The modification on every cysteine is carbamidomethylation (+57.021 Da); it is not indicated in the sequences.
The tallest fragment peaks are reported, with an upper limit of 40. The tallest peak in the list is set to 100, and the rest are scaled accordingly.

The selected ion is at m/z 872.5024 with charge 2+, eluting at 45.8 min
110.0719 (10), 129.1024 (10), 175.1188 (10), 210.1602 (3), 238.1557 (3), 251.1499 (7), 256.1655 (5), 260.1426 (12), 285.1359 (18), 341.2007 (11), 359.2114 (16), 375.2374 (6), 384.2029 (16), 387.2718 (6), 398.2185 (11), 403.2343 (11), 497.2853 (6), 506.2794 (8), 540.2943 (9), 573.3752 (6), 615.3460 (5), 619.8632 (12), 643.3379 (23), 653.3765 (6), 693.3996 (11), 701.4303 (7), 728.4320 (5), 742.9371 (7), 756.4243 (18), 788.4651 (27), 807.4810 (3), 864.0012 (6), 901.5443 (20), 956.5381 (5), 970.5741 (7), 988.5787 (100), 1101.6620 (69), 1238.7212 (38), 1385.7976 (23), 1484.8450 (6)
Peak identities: 175.12 (y1), 387.27 (y3), 573.38 (y5), 701.43 (y6), 788.47 (y7), 901.54 (y8), 988.58 (y9), 1101.66 (y10), 1238.72 (y11), 619.86 (y11++), 1385.80 (y12), 693.40 (y12++), 1484.85 (y13), 742.94 (y13++), 260.14 (b2), 359.21 (b3), 506.28 (b4), 643.34 (b5), 756.42 (b6), 956.54 (b8), 970.57 (y9-H2O), 341.20 (b3-H2O), 615.35 (a5), 728.43 (a6), 251.15 (int. HL), 285.14 (int. FH), 375.24 (int. KVF), 384.20 (int. VFH), 398.22 (int. FHL), 497.29 (int. VFHL), 110.07 (immonium H)
Proposed peptide: MKVFHLSLSQSVVLR (very high, 99%)
PTMs: none; Calculated monoisotopic mass: 1742.9865 Da; Measured neutral mass: 1742.990 Da

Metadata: The sample was sourced from Homo sapiens. Proteolysis was carried out with trypsin. Peptide fragmentation: HCD.